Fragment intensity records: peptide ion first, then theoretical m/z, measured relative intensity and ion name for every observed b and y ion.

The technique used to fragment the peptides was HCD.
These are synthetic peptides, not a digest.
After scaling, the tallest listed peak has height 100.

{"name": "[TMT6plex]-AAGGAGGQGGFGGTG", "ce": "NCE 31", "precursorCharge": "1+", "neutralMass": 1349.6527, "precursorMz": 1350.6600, "ms2": [[301.21,88.0,"b_1"],[372.24,72.0,"b_2"],[429.27,63.0,"b_3"],[486.29,28.0,"b_4"],[552.24,13.0,"y_7"],[557.32,75.0,"b_5"],[614.35,60.0,"b_6"],[671.37,13.0,"b_7"],[799.43,79.0,"b_8"],[856.45,100.0,"b_9"],[979.42,15.0,"y_13"],[1050.46,16.0,"y_14"],[1060.54,64.0,"b_11"],[1117.56,44.0,"b_12"],[1174.58,13.0,"b_13"],[1275.63,30.0,"b_14"]]}

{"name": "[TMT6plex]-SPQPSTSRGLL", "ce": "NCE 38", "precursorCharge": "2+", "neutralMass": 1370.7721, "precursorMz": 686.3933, "ms2": [[132.10,3.0,"y_1"],[245.19,3.0,"y_2"],[317.20,100.0,"b_1"],[414.26,2.0,"b_2"],[415.74,2.0,"y_8++"],[458.31,3.0,"y_4"],[528.30,3.0,"y_10++"],[535.79,21.0,"b_8++"],[542.31,59.0,"b_3"],[545.34,5.0,"y_5"],[564.30,6.0,"b_9++"],[620.85,11.0,"b_10++"],[639.37,1.0,"b_4"],[646.39,4.0,"y_6"],[726.40,11.0,"b_5"],[733.42,5.0,"y_7"],[827.45,7.0,"b_6"],[830.47,53.0,"y_8"],[914.48,5.0,"b_7"],[958.53,5.0,"y_9"],[1055.58,73.0,"y_10"]]}

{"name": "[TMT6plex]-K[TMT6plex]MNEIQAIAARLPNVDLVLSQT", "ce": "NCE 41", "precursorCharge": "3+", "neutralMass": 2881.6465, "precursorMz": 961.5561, "ms2": [[120.07,6.0,"y_1"],[248.12,9.0,"y_2"],[335.16,3.0,"y_3"],[359.74,4.0,"b_2++"],[416.76,10.0,"b_3++"],[481.28,54.0,"b_4++"],[537.82,23.0,"b_5++"],[587.43,14.0,"b_1"],[601.85,49.0,"b_6++"],[637.37,37.0,"b_7++"],[693.91,19.0,"b_8++"],[718.47,6.0,"b_2"],[729.43,13.0,"b_9++"],[764.95,5.0,"b_10++"],[832.51,6.0,"b_3"],[843.00,12.0,"b_11++"],[899.54,6.0,"b_12++"],[961.55,16.0,"b_4"],[1005.09,12.0,"b_14++"],[1054.62,6.0,"b_15++"],[1074.64,6.0,"b_5"],[1112.14,100.0,"b_16++"],[1168.68,14.0,"b_17++"],[1202.70,3.0,"b_6"],[1218.21,5.0,"b_18++"],[1273.73,5.0,"b_7"],[1274.76,5.0,"b_19++"],[1386.82,3.0,"b_8"]]}

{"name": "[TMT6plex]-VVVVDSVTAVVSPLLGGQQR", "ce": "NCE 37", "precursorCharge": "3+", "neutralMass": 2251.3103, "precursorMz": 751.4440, "ms2": [[175.12,13.4,"y_1"],[329.24,9.8,"b_1"],[428.31,11.0,"b_2"],[434.75,6.1,"y_8++"],[488.26,7.3,"y_4"],[527.38,36.6,"b_3"],[545.28,35.4,"y_5"],[626.44,39.0,"b_4"],[658.36,23.2,"y_6"],[741.47,59.8,"b_5"],[771.45,13.4,"y_7"],[828.50,61.0,"b_6"],[868.50,100.0,"y_8"],[927.57,19.5,"b_7"],[955.53,90.2,"y_9"],[1028.62,11.0,"b_8"],[1054.60,64.6,"y_10"],[1099.66,13.4,"b_9"],[1153.67,21.9,"y_11"],[1198.72,6.1,"b_10"],[1325.75,9.8,"y_13"]]}

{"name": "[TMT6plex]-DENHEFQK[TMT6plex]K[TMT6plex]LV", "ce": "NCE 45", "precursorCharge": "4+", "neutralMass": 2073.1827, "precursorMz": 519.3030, "ms2": [[231.17,14.0,"y_2"],[345.20,47.0,"b_1"],[363.17,16.0,"b_4++"],[427.70,11.0,"b_5++"],[473.35,6.0,"y_4++"],[474.24,54.0,"b_2"],[537.38,5.0,"y_5++"],[588.28,100.0,"b_3"],[588.43,8.0,"y_3"],[610.91,12.0,"y_6++"],[675.43,4.0,"y_7++"],[725.34,6.0,"b_4"],[854.38,2.0,"b_5"]]}

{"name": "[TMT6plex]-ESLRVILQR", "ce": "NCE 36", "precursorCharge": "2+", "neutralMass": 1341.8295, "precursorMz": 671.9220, "ms2": [[175.12,100.0,"y_1"],[303.18,8.0,"y_2"],[358.22,7.0,"b_4++"],[359.21,21.0,"b_1"],[392.76,2.0,"y_6++"],[407.75,2.0,"b_5++"],[416.26,6.0,"y_3"],[446.24,9.0,"b_2"],[449.30,5.0,"y_7++"],[464.29,6.0,"b_6++"],[492.82,67.0,"y_8++"],[520.84,10.0,"b_7++"],[529.35,10.0,"y_4"],[559.33,6.0,"b_3"],[584.87,31.0,"b_8++"],[628.41,21.0,"y_5"],[715.43,11.0,"b_4"],[784.52,2.0,"y_6"],[814.50,3.0,"b_5"],[897.60,3.0,"y_7"],[927.58,6.0,"b_6"],[984.63,9.0,"y_8"],[1040.67,15.0,"b_7"],[1168.73,71.0,"b_8"]]}

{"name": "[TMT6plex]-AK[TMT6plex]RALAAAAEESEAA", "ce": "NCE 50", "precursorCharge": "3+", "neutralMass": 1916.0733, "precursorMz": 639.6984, "ms2": [[161.09,35.0,"y_2"],[301.21,9.0,"b_1"],[329.74,3.0,"b_2++"],[407.79,10.0,"b_3++"],[443.31,7.0,"b_4++"],[499.85,14.0,"b_5++"],[535.37,44.0,"b_6++"],[570.88,91.0,"b_7++"],[606.40,100.0,"b_8++"],[641.92,43.0,"b_9++"],[658.47,3.0,"b_2"],[706.44,31.0,"b_10++"],[770.96,9.0,"b_11++"],[1140.76,2.0,"b_7"]]}

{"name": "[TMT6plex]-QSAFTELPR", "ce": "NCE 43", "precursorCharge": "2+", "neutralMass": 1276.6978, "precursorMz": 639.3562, "ms2": [[175.12,90.8,"y_1"],[272.17,100.0,"y_2"],[358.23,83.1,"b_1"],[385.26,87.7,"y_3"],[445.26,55.4,"b_2"],[514.30,13.8,"y_4"],[516.30,100.0,"b_3"],[615.35,12.3,"y_5"],[663.37,80.0,"b_4"],[762.41,10.8,"y_6"],[764.41,52.3,"b_5"],[833.45,15.4,"y_7"],[893.46,70.8,"b_6"],[920.48,32.3,"y_8"],[1006.54,7.7,"b_7"]]}

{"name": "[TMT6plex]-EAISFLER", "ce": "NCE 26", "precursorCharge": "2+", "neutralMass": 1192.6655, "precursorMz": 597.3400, "ms2": [[175.12,100.0,"y_1"],[359.21,33.3,"b_1"],[430.25,16.7,"b_2"],[543.33,16.7,"b_3"],[630.37,16.7,"b_4"],[777.43,50.0,"b_5"],[835.47,33.3,"y_7"],[890.52,33.3,"b_6"],[1019.56,83.3,"b_7"]]}

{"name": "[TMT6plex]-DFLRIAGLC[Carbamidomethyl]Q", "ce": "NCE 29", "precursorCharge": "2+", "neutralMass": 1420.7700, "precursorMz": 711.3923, "ms2": [[147.08,38.0,"y_1"],[307.11,94.0,"y_2"],[345.20,76.0,"b_1"],[420.19,6.0,"y_3"],[437.77,7.0,"b_5++"],[473.29,20.0,"b_6++"],[477.21,10.0,"y_4"],[492.27,11.0,"b_2"],[501.80,11.0,"b_7++"],[548.25,8.0,"y_5"],[558.34,28.0,"b_8++"],[605.35,10.0,"b_3"],[638.36,100.0,"b_9++"],[661.33,6.0,"y_6"],[761.45,9.0,"b_4"],[817.43,7.0,"y_7"],[874.53,5.0,"b_5"],[930.52,8.0,"y_8"],[945.57,10.0,"b_6"],[1077.59,26.0,"y_9"],[1115.68,12.0,"b_8"]]}

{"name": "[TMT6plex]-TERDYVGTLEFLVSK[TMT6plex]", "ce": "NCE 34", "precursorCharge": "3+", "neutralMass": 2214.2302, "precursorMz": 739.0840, "ms2": [[308.68,2.0,"b_3++"],[366.20,20.0,"b_4++"],[376.28,44.0,"y_1"],[447.73,3.0,"b_5++"],[460.26,4.0,"b_2"],[463.31,100.0,"y_2"],[497.26,4.0,"b_6++"],[525.77,6.0,"b_7++"],[562.38,79.0,"y_3"],[576.30,24.0,"b_8++"],[616.36,2.0,"b_3"],[632.84,21.0,"b_9++"],[675.46,39.0,"y_4"],[697.36,89.0,"b_10++"],[731.39,7.0,"b_4"],[770.90,43.0,"b_11++"],[822.53,27.0,"y_5"],[827.44,23.0,"b_12++"],[876.97,8.0,"b_13++"],[894.45,2.0,"b_5"],[951.57,13.0,"y_6"],[1050.54,3.0,"b_7"],[1064.66,4.0,"y_7"],[1151.59,6.0,"b_8"],[1222.72,2.0,"y_9"],[1264.67,3.0,"b_9"],[1393.72,17.0,"b_10"],[1540.78,6.0,"b_11"]]}

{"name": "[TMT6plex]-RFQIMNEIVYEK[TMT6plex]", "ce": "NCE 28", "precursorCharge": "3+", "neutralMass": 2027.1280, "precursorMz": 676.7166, "ms2": [[331.20,2.0,"b_3++"],[334.69,8.0,"y_3++"],[376.28,24.0,"y_1"],[384.23,4.0,"y_4++"],[387.74,3.0,"b_4++"],[453.27,8.0,"b_5++"],[505.32,33.0,"y_2"],[510.29,10.0,"b_6++"],[574.81,87.0,"b_7++"],[631.35,100.0,"b_8++"],[668.38,89.0,"y_3"],[680.88,91.0,"b_9++"],[762.42,14.0,"b_10++"],[767.45,53.0,"y_4"],[774.48,1.0,"b_4"],[826.94,8.0,"b_11++"],[880.53,11.0,"y_5"],[905.52,2.0,"b_5"],[1123.62,2.0,"y_7"],[1148.61,7.0,"b_7"],[1261.69,5.0,"b_8"],[1360.76,3.0,"b_9"]]}